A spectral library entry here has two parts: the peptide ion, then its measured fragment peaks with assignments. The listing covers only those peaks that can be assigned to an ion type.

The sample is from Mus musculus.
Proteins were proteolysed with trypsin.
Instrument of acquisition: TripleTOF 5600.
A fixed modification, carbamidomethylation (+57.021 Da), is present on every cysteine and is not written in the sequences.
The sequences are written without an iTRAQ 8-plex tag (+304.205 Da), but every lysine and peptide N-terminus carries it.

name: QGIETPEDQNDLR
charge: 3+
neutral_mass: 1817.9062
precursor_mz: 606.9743
mass: [143.116,158.091,171.112,175.119,199.109,227.101,271.179,288.205,305.213,342.133,405.276,433.272,462.300,470.186,473.262,490.290,500.243,517.270,575.383,603.381,628.299,645.335,732.414,760.352,815.441,833.456,871.378,889.415,986.458,1087.485,1198.542]
intensity: [87,96,96,262,159,109,75,866,109,102,84,585,66,61,57,1000,62,100,193,337,130,394,551,410,93,78,118,245,726,93,54]
annotation: ["internal-GI-28","y1-17","internal-GI","y1","internal-TP","internal-PE","y2-17","y2","cleaved tag","internal-PED","a1","b1","a2","internal-PEDQ","b2-17","b2","y4-17","y4","a3","b3","y5-17","y5","b4","y6","b5-18","b5","y7-18","y7","y8","y9","y10-18"]
Chance of being right: 0.99

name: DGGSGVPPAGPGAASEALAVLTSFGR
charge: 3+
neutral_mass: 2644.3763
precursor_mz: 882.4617
mass: [175.118,466.241,567.292,678.349,680.372,777.404,779.430,850.489,963.566,1034.616,1099.547,1250.674,1321.697]
intensity: [392,211,279,301,309,1000,219,485,704,331,211,600,211]
annotation: ["y1","y4","y5","b5","y6","b6","y7","y8","y9","y10","b10","y12","y13"]
Chance of being right: 0.99

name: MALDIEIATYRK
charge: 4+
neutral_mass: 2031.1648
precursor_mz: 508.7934
mass: [136.073,157.131,185.127,201.121,215.137,229.117,243.132,300.152,358.159,408.251,436.246,451.310,479.291,590.384,592.375,620.368,735.395,753.453,848.477,854.495,925.542,942.558,1055.644,1184.697,1297.771,1412.793]
intensity: [90,99,90,329,173,146,85,55,66,143,1000,122,119,54,48,121,654,49,46,44,41,198,172,39,79,78]
annotation: ["immonium Y","internal-AL-28","internal-AL","internal-LD-28","internal-IE-28","internal-LD","internal-IE","internal-ALD","internal-DIE","a1","b1","y1","a2","y2-17","a3","b3","b4","y3-17","b5","y4-17","y5-17","y5","y6","y7","y8","y9"]
Chance of being right: 0.99

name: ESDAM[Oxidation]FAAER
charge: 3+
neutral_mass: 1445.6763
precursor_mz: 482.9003
mass: [375.196,434.257,446.236,593.303,618.293,636.308,676.338,707.360,740.327]
intensity: [337,337,313,993,241,1000,392,578,145]
annotation: ["y3","b1","y4","y5","b3-18","b3","y6-64","b4","y6"]
Chance of being right: 0.99

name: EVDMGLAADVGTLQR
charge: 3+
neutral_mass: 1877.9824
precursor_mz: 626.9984
mass: [104.054,158.095,175.119,242.150,258.109,286.153,303.179,305.212,399.235,406.258,416.260,434.254,505.329,517.313,533.320,556.318,574.329,630.347,648.346,655.386,673.395,771.404,779.386,788.423,818.396,836.407,859.468,921.498,930.501,949.487,1020.516,1206.585]
intensity: [45,39,178,43,70,104,58,58,32,44,36,400,47,39,130,52,492,30,589,28,480,32,134,279,40,1000,243,80,254,214,56,56]
annotation: ["immonium M","y1-17","y1","internal-LQ","internal-AAD","y2-17","y2","cleaved tag","y3-17","a1","y3","b1","a2","y4","b2","y5-18","y5","b3-18","b3","y6-18","y6","y7-17","b4","y7","b5-18","b5","y8","a6","y9","b6","b7","b9"]
Chance of being right: 0.99

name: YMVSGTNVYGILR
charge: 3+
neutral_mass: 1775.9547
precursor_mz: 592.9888
mass: [104.054,112.087,136.077,158.093,175.118,216.099,271.178,288.206,320.162,334.175,440.275,458.312,468.265,468.279,571.317,599.311,621.373,698.396,720.443,834.473,925.482,992.537,1057.519,1062.558,1079.584]
intensity: [135,114,224,209,726,99,313,182,139,114,333,506,1000,444,172,777,834,282,192,170,105,124,124,113,176]
annotation: ["immonium M","immonium R-17","immonium Y","y1-17","y1","internal-TN","y2-17","y2","internal-VYG","internal-YGI","a1","y4","y8^2+","b1","a2","b2","y5","b3","y6","y7","b6-18","y9","b7","y10-17","y10"]
Chance of being right: 0.99